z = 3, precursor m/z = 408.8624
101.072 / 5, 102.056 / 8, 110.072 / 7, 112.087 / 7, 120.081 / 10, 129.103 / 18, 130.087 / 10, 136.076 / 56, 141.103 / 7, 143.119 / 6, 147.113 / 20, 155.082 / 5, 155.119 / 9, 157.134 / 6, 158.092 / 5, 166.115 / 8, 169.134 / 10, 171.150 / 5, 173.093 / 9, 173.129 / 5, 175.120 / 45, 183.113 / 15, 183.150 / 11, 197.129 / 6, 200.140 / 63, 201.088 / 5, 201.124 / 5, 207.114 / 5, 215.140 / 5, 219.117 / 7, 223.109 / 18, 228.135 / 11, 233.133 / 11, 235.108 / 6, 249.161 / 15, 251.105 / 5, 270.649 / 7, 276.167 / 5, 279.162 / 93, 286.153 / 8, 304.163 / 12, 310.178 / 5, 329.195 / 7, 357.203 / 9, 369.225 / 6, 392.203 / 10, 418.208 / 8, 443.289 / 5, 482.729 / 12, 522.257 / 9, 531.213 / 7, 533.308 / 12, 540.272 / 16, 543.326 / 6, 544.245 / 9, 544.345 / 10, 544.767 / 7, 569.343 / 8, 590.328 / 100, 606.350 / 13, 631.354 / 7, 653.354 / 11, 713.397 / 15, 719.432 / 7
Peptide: M(+15.99)IEYDPERR
Probability: 99%
Molecular formula: C51H81N15O18S | Calculated monoisotopic mass: 1223.5605 Da | Mass error: +4.0 ppm | Explained intensity: 30% | Bonds covered: 5 of 8 | Taxon: Homo sapiens | Neutral mass: 1223.565 Da
Labelled peaks:
101.072 / 5 none, 102.056 / 8 imm(E), 110.072 / 7 none, 112.087 / 7 imm(R-NH3), 120.081 / 10 none, 129.103 / 18 none, 130.087 / 10 none, 136.076 / 56 imm(Y), 141.103 / 7 none, 143.119 / 6 none, 147.113 / 20 none, 155.082 / 5 none, 155.119 / 9 none, 157.134 / 6 none, 158.092 / 5 y1-NH3, 166.115 / 8 y2++, 169.134 / 10 none, 171.150 / 5 none, 173.093 / 9 none, 173.129 / 5 none, 175.120 / 45 y1, 183.113 / 15 none, 183.150 / 11 none, 197.129 / 6 b2-CH4SO, 200.140 / 63 none, 201.088 / 5 none, 201.124 / 5 none, 207.114 / 5 none, 215.140 / 5 none, 219.117 / 7 none, 223.109 / 18 none, 228.135 / 11 none, 233.133 / 11 a2, 235.108 / 6 none, 249.161 / 15 none, 251.105 / 5 none, 270.649 / 7 y4-NH3++, 276.167 / 5 none, 279.162 / 93 y4++, 286.153 / 8 none, 304.163 / 12 none, 310.178 / 5 none, 329.195 / 7 none, 357.203 / 9 none, 369.225 / 6 none, 392.203 / 10 none, 418.208 / 8 y6++, 443.289 / 5 none, 482.729 / 12 y7++, 522.257 / 9 none, 531.213 / 7 none, 533.308 / 12 none, 540.272 / 16 none, 543.326 / 6 none, 544.245 / 9 none, 544.345 / 10 none, 544.767 / 7 none, 569.343 / 8 none, 590.328 / 100 none, 606.350 / 13 none, 631.354 / 7 none, 653.354 / 11 none, 713.397 / 15 none, 719.432 / 7 none

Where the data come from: The sample originates from Homo sapiens. Sample conditions: strain: U-2 OS; material: cells. Digestion protease: trypsin. How were the spectra acquired? On Q Exactive HF, using HCD.